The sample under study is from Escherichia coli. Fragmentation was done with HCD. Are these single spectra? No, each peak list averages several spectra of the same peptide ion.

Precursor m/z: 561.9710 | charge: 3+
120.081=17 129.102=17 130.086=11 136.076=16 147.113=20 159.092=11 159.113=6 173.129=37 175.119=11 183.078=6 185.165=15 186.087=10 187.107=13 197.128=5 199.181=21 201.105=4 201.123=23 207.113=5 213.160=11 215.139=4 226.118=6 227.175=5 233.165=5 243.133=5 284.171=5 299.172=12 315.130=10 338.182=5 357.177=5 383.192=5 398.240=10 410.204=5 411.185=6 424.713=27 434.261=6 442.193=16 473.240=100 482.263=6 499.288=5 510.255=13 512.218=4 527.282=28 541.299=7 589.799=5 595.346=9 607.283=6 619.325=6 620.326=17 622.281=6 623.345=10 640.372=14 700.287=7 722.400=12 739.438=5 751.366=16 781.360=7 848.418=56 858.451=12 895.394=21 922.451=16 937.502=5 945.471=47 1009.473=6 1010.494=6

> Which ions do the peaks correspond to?
mz,ion
147.113,y1 +K
434.261,y4 +STV
620.326,y6 +GE
751.366,y7 +M
848.418,y8 +P
424.713,y8 2+
945.471,y9 +P
473.240,y9 2+
213.160,b2 +VL
527.282,b5 +ENA
640.372,b6 +L
739.438,b7 +V
129.102,y1-H2O
130.086,y1-NH3
510.255,b5-NH3
623.345,b6-NH3
185.165,a2
499.288,a5
173.129,internal TV-CO
186.087,internal NA
197.128,internal VP
201.123,internal TV
215.139,internal LE-CO
243.133,internal LE
299.172,internal NAL
315.130,internal ENA
357.177,internal LEN
398.240,internal NALV
512.218,internal PPMGE

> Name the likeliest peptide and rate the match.
VLENALVPPMGESTVK
Chance of being right: 99%

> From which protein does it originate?
Chaperone protein FimC (fimC, P31697), residues 197 to 212.

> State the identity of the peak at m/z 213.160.
The signal at m/z 213.160 is annotated b2: the first 2 residues (VL), charge 1+.

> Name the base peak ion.
The ion y9 2+ gives the peak at m/z 473.240; it corresponds to the last 9 residues (PPMGESTVK), charge 2+.